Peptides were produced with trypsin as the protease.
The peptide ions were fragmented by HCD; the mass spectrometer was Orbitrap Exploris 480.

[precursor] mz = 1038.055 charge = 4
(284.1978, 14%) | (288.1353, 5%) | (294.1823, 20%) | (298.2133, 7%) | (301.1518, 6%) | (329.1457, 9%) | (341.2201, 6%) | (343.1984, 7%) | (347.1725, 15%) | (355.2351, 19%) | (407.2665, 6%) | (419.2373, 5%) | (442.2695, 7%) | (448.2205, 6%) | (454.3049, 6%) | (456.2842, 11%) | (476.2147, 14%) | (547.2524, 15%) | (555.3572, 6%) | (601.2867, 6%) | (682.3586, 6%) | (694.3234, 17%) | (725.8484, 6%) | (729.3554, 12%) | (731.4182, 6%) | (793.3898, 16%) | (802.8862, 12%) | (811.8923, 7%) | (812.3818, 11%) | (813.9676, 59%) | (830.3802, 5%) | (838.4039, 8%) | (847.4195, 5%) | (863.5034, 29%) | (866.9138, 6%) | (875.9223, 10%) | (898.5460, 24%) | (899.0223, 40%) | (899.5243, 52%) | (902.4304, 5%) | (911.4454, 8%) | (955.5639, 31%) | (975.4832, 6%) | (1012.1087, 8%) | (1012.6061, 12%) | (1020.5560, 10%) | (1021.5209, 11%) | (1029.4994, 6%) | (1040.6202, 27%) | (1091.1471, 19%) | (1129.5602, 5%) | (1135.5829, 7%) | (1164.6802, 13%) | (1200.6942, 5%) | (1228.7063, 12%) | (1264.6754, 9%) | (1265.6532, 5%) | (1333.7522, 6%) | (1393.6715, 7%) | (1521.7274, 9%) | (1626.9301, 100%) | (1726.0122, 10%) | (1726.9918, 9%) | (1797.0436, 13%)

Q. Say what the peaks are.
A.
mz,ion
294.1823,y2+ +FK
407.2665,y3+ +L
898.5460,y8+
1626.9301,y15+
813.9676,y15++
1726.0122,y16+ +V
863.5034,y16++
1797.0436,y17+ +A
899.0223,y17++
955.5639,y18++ +I
1012.1087,y19++ +L
1040.6202,y20++ +G
1091.1471,y21++ +T
1164.6802,y22++ +F
1228.7063,y24++ +GA
347.1725,b3+ +AFQ
476.2147,b4+ +E
547.2524,b5+ +A
694.3234,b6+ +F
793.3898,b7+ +V
1020.5560,b9+ +KV
1135.5829,b10+ +D
1393.6715,b12+ +EE
725.8484,b13++ +G
1521.7274,b14+ +A
811.8923,b15++ +T
847.4195,b16++ +A
875.9223,b17++ +G
911.4454,b18++ +A
802.8862,b15-H2O++
838.4039,b16-H2O++
866.9138,b17-H2O++
902.4304,b18-H2O++
448.2205,a4+
284.1978,int(GLI)
298.2133,int(LIA)
301.1518,int(GATA)
329.1457,int(QEA)
343.1984,int(KVD)
355.2351,int(GLIA)
442.2695,int(VKVD)
899.5243,y17++ isotope
1012.6061,y19++ isotope

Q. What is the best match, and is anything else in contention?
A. AFQEAFVKVDEEGATAGAFTGLIAVPTSSLSRPPPSLLFK (prob. 99%)

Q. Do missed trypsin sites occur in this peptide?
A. 1: after K8.